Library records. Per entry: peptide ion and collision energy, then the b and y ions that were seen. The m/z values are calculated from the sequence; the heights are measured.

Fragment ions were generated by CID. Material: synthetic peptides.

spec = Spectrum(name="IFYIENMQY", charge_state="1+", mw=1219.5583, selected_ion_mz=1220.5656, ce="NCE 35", peak_mz=[424.223, 441.180, 537.307, 555.223, 666.350, 684.266, 780.393, 797.350, 911.433, 960.413, 1039.492], y=[81, 70, 70, 81, 197, 151, 337, 197, 999, 197, 859], assignment=["b3", "y3", "b4", "y4", "b5", "y5", "b6", "y6", "b7", "y7", "b8"])

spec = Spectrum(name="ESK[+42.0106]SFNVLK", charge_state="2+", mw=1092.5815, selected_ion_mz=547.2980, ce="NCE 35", peak_mz=[260.197, 359.265, 387.187, 417.703, 439.261, 473.308, 474.219, 482.777, 620.377, 621.288, 707.409, 834.399, 877.514, 947.483], y=[400, 130, 50, 10, 280, 509, 70, 30, 500, 80, 999, 140, 50, 30], assignment=["y2", "y3", "b3", "b7^2", "y7^2", "y4", "b4", "y8^2", "y5", "b5", "y6", "b7", "y7", "b8"])

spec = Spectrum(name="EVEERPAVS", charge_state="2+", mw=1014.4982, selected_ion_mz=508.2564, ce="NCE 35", peak_mz=[205.118, 229.118, 358.161, 370.682, 373.208, 394.201, 406.201, 443.735, 455.735, 487.203, 529.309, 643.305, 658.352, 740.357, 787.394, 811.394, 886.463, 910.463], y=[50, 70, 20, 30, 230, 70, 70, 60, 999, 80, 160, 140, 150, 20, 270, 50, 10, 70], assignment=["y2", "b2", "b3", "b6^2", "y4", "y7^2", "b7^2", "y8^2", "b8^2", "b4", "y5", "b5", "y6", "b6", "y7", "b7", "y8", "b8"])

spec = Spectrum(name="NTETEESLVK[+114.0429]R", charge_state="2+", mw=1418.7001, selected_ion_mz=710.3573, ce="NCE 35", peak_mz=[216.098, 345.140, 417.257, 423.246, 446.188, 487.767, 516.325, 538.291, 575.231, 602.812, 623.302, 629.409, 653.336, 716.441, 791.305, 845.484, 904.389, 974.527, 1003.458, 1075.574, 1204.617, 1245.596], y=[90, 110, 839, 10, 120, 50, 779, 90, 100, 240, 50, 380, 999, 470, 70, 609, 120, 470, 240, 849, 230, 130], assignment=["b2", "b3", "y2", "y6^2", "b4", "y7^2", "y3", "y8^2", "b5", "y9^2", "b10^2", "y4", "y10^2", "y5", "b7", "y6", "b8", "y7", "b9", "y8", "y9", "b10"])

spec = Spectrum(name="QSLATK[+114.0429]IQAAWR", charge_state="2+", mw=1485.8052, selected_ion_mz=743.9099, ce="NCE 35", peak_mz=[216.098, 329.182, 361.198, 372.206, 372.711, 400.219, 428.748, 432.235, 493.780, 501.267, 503.272, 528.296, 544.304, 563.814, 579.823, 631.331, 636.365, 656.854, 679.881, 744.415, 856.489, 984.547, 986.553, 1055.584, 1087.601, 1126.621, 1158.638, 1271.722, 1312.701, 1358.754], y=[10, 90, 559, 110, 30, 90, 80, 619, 110, 90, 799, 140, 529, 40, 310, 999, 360, 150, 450, 30, 190, 220, 410, 200, 430, 130, 230, 70, 150, 80], assignment=["b2", "b3", "y2", "b6^2", "y6^2", "b4", "b7^2", "y3", "y7^2", "b5", "y4", "b9^2", "y8^2", "b10^2", "y9^2", "y5", "y10^2", "b11^2", "y11^2", "y6", "b7", "b8", "y7", "b9", "y8", "b10", "y9", "y10", "b11", "y11"])

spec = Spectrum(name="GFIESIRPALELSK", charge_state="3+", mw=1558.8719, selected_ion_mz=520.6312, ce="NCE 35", peak_mz=[205.097, 318.181, 379.226, 402.224, 447.224, 457.277, 486.269, 513.819, 534.256, 557.335, 621.856, 660.393, 678.398, 757.445], y=[70, 50, 20, 160, 50, 50, 10, 50, 10, 140, 629, 10, 999, 130], assignment=["b2", "b3", "y7^2", "b7^2", "b4", "y8^2", "b9^2", "y9^2", "b5", "y10^2", "y11^2", "y6", "y12^2", "y7"])

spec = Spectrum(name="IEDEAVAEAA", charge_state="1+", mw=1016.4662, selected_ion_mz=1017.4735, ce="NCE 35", peak_mz=[460.240, 487.203, 558.241, 657.309, 728.346, 775.347, 857.389, 928.426], y=[10, 10, 30, 150, 190, 20, 539, 999], assignment=["y5", "b4", "b5", "b6", "b7", "y8", "b8", "b9"])

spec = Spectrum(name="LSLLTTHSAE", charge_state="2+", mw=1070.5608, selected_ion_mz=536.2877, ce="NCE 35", peak_mz=[201.123, 219.098, 272.622, 306.130, 314.207, 379.688, 383.727, 427.292, 436.230, 443.188, 462.761, 479.746, 528.339, 544.236, 629.387, 645.284, 758.368, 766.446, 853.478, 871.452, 924.515, 958.484], y=[180, 30, 50, 40, 200, 30, 20, 380, 190, 130, 170, 80, 40, 160, 30, 999, 579, 90, 130, 500, 689, 130], assignment=["b2", "y2", "y5^2", "y3", "b3", "y7^2", "b7^2", "b4", "y8^2", "y4", "b9^2", "y9^2", "b5", "y5", "b6", "y6", "y7", "b7", "b8", "y8", "b9", "y9"])

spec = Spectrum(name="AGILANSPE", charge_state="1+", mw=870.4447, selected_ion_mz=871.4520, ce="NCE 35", peak_mz=[245.113, 332.145, 355.234, 426.271, 446.188, 517.225, 540.314, 627.346, 630.309, 724.399, 743.393, 800.415], y=[83, 55, 55, 222, 83, 166, 250, 999, 333, 111, 83, 28], assignment=["y2", "y3", "b4", "b5", "y4", "y5", "b6", "b7", "y6", "b8", "y7", "y8"])

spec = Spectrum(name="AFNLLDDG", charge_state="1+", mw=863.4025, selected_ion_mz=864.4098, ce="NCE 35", peak_mz=[333.156, 419.177, 446.240, 532.261, 559.324, 646.304, 674.351, 789.378, 793.373], y=[120, 20, 300, 100, 699, 160, 569, 999, 30], assignment=["b3", "y4", "b4", "y5", "b5", "y6", "b6", "b7", "y7"])

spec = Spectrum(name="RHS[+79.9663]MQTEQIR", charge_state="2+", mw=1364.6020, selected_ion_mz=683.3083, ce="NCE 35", peak_mz=[288.203, 294.167, 360.636, 387.709, 416.262, 453.229, 461.166, 475.681, 536.728, 539.710, 545.304, 592.206, 596.252, 605.258, 646.352, 720.265, 774.410, 821.312, 905.451, 950.355, 1072.449, 1078.414, 1191.498, 1209.508], y=[80, 869, 20, 10, 390, 30, 40, 30, 20, 120, 250, 70, 120, 110, 320, 150, 310, 50, 819, 100, 999, 40, 160, 70], assignment=["y2", "b2", "b5^2", "y6^2", "y3", "y7^2", "b3", "b7^2", "y8^2", "b8^2", "y4", "b4", "b9^2", "y9^2", "y5", "b5", "y6", "b6", "y7", "b7", "y8", "b8", "b9", "y9"])

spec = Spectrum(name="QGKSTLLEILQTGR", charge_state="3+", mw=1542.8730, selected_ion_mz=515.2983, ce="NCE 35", peak_mz=[175.119, 231.127, 232.140, 287.669, 314.182, 333.188, 344.211, 364.719, 408.732, 429.240, 461.247, 465.274, 485.782, 502.262, 542.324, 574.331, 606.353, 615.346, 656.877, 679.904, 685.388, 687.415, 708.414, 728.430, 816.457, 857.473, 970.557], y=[20, 20, 150, 110, 20, 380, 160, 90, 90, 460, 999, 40, 859, 20, 430, 669, 400, 80, 290, 20, 40, 210, 10, 110, 110, 180, 90], assignment=["y1", "y4^2", "y2", "y5^2", "b3", "y3", "y6^2", "b7^2", "y7^2", "b8^2", "y4", "y8^2", "b9^2", "b5", "b10^2", "y5", "b11^2", "b6", "b12^2", "y12^2", "b13^2", "y6", "y13^2", "b7", "y7", "b8", "b9"])

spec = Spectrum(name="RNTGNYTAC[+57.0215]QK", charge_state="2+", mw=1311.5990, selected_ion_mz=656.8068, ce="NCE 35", peak_mz=[271.151, 272.135, 275.171, 372.199, 404.191, 435.202, 506.239, 519.725, 521.735, 543.263, 578.756, 607.287, 706.327, 770.350, 807.374, 878.411, 941.415, 1038.442, 1042.462, 1156.505, 1166.501], y=[86, 57, 29, 57, 57, 228, 228, 57, 71, 271, 357, 500, 471, 43, 300, 999, 157, 300, 100, 114, 485], assignment=["b2", "b5^2", "y2", "b3", "b7^2", "y3", "y4", "b9^2", "y9^2", "b5", "y10^2", "y5", "b6", "y6", "b7", "b8", "y8", "b9", "y9", "y10", "b10"])

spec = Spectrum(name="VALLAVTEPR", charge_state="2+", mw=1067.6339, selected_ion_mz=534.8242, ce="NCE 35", peak_mz=[171.113, 175.119, 272.172, 284.197, 393.229, 397.281, 401.214, 449.771, 468.318, 485.290, 502.262, 567.386, 601.330, 668.434, 672.367, 785.452, 797.477, 898.536, 969.573], y=[50, 60, 500, 310, 30, 400, 599, 380, 649, 30, 899, 569, 899, 320, 999, 350, 290, 160, 10], assignment=["b2", "y1", "y2", "b3", "y7^2", "b4", "y3", "y8^2", "b5", "y9^2", "y4", "b6", "y5", "b7", "y6", "y7", "b8", "y8", "y9"])